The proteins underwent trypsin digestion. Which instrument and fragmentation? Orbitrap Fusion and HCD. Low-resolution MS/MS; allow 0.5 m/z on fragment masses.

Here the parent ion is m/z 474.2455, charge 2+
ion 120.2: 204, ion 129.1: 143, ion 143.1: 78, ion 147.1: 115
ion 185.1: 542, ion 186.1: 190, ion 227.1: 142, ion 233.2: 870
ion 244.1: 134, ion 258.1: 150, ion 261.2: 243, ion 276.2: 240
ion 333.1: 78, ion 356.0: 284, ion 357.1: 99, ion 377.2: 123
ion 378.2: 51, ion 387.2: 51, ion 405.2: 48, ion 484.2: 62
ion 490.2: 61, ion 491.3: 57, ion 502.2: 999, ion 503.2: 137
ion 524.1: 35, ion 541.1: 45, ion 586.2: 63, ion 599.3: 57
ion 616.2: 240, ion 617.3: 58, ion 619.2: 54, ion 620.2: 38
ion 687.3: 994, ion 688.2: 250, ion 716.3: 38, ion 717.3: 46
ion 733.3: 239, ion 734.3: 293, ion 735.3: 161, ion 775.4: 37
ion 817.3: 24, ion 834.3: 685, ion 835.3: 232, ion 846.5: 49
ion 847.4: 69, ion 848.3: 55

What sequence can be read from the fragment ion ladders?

With a charge of 2+, the precursor at m/z 474.2455 amounts to 946.476 Da as a neutral molecule.

y ladder as read from the C-terminus, with water plus a proton (19.018) as the base:
y1 147.1: +128.1 = K/Q
y2 276.2: +129.1 = E
y3 405.2: +129.0 = E
y4 502.2: +97.0 = P
y5 616.2: +114.0 = N
y6 687.3: +71.1 = A
y7 834.3: +147.0 = F
Last y -> MH+ (whole peptide): 113.2 = L/I

The assignment is IFANPEEK, and calculation gives its mass as 946.476 Da. The masses do not tell L from I or K from Q, so that choice is not read from the ladders.

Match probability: 0.99
Peak annotations: 502.2 [y4] | 687.3 [y6] | 233.2 [a2] | 834.3 [y7] | 688.2 [y6 13C] | 261.2 [b2] | 616.2 [y5] | 276.2 [y2] | 835.3 [y7 13C] | 120.2 [immonium F] | 258.1 [y2-H2O] | 129.1 [y1-H2O] | 503.2 [y4 13C] | 244.1 [b2-NH3] | 147.1 [y1] | 484.2 [y4-H2O] | 617.3 [y5 13C] | 387.2 [y3-H2O] | 405.2 [y3] | 817.3 [y7-NH3]